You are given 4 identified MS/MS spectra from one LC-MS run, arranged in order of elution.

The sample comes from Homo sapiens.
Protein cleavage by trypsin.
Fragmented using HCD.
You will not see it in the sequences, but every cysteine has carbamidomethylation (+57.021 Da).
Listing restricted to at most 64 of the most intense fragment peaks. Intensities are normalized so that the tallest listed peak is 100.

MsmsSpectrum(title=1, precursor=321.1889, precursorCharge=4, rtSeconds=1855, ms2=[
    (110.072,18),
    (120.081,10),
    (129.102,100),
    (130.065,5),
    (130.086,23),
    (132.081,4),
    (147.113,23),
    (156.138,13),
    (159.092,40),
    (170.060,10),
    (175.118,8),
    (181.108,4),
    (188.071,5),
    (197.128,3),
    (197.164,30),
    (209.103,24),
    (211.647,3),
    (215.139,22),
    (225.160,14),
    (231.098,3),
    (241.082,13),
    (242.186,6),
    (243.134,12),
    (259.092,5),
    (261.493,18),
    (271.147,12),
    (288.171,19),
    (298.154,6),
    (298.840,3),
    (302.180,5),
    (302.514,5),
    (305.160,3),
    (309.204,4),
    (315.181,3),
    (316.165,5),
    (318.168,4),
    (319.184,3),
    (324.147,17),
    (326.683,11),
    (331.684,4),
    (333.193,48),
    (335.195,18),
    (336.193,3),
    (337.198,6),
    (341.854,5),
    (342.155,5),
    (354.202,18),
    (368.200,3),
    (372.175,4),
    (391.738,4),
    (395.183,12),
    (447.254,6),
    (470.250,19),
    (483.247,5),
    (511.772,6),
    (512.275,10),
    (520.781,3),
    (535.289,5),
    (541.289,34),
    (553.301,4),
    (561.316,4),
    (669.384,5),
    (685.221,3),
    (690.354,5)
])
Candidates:
1) KIEELKAHWK | very strong
Ions assigned: 110.072 (Imm-H) | 129.102 (y1-H2O+) | 130.086 (y1-NH3+) | 147.113 (y1+) | 159.092 (Imm-W) | 181.108 (internal AH-CO) | 209.103 (internal AH) | 215.139 (internal IE-CO) | 225.160 (b2-NH3+) | 231.098 (internal EE-CO) | 241.082 (internal EE-H2O) | 242.186 (b2+) | 243.134 (internal IE) | 259.092 (internal EE) | 261.493 (y6+++) | 271.147 (y4++) | 315.181 (y2-H2O+) | 316.165 (y2-NH3+) | 324.147 (internal HW) | 326.683 (y5-NH3++) | 333.193 (y2+) | 335.195 (y5++) | 337.198 (internal KAH) | 354.202 (b3-NH3+) | 372.175 (internal IEE) | 391.738 (y6++) | 395.183 (internal AHW) | 447.254 (y7-H2O++) | 470.250 (y3+) | 483.247 (b4-NH3+) | 511.772 (y8-H2O++) | 520.781 (y8++) | 541.289 (y4+) | 669.384 (y5+)

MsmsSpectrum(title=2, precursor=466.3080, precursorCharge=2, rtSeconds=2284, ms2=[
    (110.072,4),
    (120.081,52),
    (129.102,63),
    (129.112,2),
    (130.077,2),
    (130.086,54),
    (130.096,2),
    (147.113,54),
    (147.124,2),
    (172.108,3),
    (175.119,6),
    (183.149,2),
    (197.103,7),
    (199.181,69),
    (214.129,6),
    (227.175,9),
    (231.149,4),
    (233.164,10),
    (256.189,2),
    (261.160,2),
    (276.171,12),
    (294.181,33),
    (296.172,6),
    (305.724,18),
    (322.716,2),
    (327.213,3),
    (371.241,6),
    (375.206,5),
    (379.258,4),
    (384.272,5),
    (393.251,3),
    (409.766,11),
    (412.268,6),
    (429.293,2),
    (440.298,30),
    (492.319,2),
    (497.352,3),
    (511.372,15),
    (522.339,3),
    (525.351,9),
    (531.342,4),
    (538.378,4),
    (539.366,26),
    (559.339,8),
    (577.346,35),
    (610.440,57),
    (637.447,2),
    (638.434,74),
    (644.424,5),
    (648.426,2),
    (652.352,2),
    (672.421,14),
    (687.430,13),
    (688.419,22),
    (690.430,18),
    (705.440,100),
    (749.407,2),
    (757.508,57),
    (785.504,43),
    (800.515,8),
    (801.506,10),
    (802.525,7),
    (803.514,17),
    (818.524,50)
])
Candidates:
1) LLGRVVFK | very strong
Ions assigned: 120.081 (Imm-F) | 129.102 (y1-H2O+) | 129.112 (Imm-R) | 130.086 (y1-NH3+) | 147.113 (y1+) | 199.181 (a2+) | 214.129 (internal GR) | 227.175 (b2+) | 276.171 (y2-H2O+) | 294.181 (y2+) | 327.213 (internal LGR) | 393.251 (y3+) | 409.766 (y7++) | 412.268 (internal GRVV) | 440.298 (b4+) | 492.319 (y4+) | 511.372 (a5+) | 522.339 (b5-NH3+) | 539.366 (b5+) | 610.440 (a6+) | 638.434 (b6+) | 648.426 (y5+) | 688.419 (y6-NH3+) | 705.440 (y6+) | 757.508 (a7+) | 785.504 (b7+) | 801.506 (y7-NH3+) | 818.524 (y7+)

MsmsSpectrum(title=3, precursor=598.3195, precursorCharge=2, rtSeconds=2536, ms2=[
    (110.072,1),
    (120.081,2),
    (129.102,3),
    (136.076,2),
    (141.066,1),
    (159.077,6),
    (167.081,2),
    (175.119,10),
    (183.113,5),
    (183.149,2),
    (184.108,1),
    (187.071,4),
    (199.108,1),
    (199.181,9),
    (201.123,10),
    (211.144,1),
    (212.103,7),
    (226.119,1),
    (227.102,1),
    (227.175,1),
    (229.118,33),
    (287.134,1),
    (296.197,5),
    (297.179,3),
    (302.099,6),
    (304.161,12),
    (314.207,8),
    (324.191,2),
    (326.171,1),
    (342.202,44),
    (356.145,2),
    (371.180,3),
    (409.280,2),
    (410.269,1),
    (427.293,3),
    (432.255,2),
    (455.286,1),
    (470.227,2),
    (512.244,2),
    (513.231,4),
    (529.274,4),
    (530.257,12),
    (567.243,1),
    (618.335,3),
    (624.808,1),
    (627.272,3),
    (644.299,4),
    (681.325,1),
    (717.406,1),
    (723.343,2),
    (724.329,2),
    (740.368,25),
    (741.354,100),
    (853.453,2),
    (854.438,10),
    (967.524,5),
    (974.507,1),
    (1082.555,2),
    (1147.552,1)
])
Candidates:
1) IDIIPNPQ(+0.98)ER | very strong
Ions assigned: 175.119 (y1+) | 183.149 (internal IP-CO) | 184.108 (internal PN-CO) | 199.108 (internal PQ(+0.98)-CO) | 199.181 (internal II-CO) | 201.123 (a2+) | 211.144 (internal IP) | 212.103 (internal PN) | 227.102 (internal PQ(+0.98)) | 227.175 (internal II) | 229.118 (b2+) | 287.134 (y2-NH3+) | 304.161 (y2+) | 314.207 (a3+) | 324.191 (b3-H2O+) | 342.202 (b3+) | 356.145 (internal PQ(+0.98)E) | 371.180 (y6++) | 427.293 (a4+) | 455.286 (b4+) | 512.244 (y4-H2O+) | 513.231 (y4-NH3+) | 530.257 (y4+) | 567.243 (internal PNPQ(+0.98)E) | 627.272 (y5-NH3+) | 644.299 (y5+) | 723.343 (y6-H2O+) | 724.329 (y6-NH3+) | 741.354 (y6+) | 854.438 (y7+) | 967.524 (y8+) | 1082.555 (y9+)

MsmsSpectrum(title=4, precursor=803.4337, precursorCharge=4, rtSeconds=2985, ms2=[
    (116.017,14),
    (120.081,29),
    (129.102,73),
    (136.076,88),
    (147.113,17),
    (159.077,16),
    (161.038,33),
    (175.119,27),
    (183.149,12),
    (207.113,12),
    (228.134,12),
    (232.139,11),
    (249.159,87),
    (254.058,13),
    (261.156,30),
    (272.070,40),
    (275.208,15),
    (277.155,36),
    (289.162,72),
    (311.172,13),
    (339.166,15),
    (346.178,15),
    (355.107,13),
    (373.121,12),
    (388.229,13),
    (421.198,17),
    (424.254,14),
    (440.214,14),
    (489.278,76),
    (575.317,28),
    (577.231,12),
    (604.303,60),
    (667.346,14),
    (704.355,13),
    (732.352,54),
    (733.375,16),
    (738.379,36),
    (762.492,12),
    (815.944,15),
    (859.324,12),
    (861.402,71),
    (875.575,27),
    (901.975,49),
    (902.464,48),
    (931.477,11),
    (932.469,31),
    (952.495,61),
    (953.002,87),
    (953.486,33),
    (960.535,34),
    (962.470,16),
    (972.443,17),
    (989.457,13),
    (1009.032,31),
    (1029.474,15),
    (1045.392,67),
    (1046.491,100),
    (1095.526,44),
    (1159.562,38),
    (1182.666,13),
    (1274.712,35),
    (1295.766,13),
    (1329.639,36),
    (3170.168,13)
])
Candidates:
1) LGTGENLAPWHPIKPGGVLILGQEQDTVGGR picked at isotope +1 | strong
Ions assigned: 175.119 (y1+) | 232.139 (y2+) | 289.162 (y3+) | 311.172 (b4-H2O+) | 388.229 (y4+) | 421.198 (internal PWH) | 424.254 (internal PGGVL) | 440.214 (b5-H2O+) | 489.278 (y5+) | 604.303 (y6+) | 667.346 (b7-H2O+) | 732.352 (y7+) | 738.379 (b8-H2O+) | 861.402 (y8+) | 960.535 (b19-H2O++) | 972.443 (y9-NH3+) | 989.457 (y9+) | 1029.474 (y10-NH3+) | 1046.491 (y10+) | 1159.562 (y11+)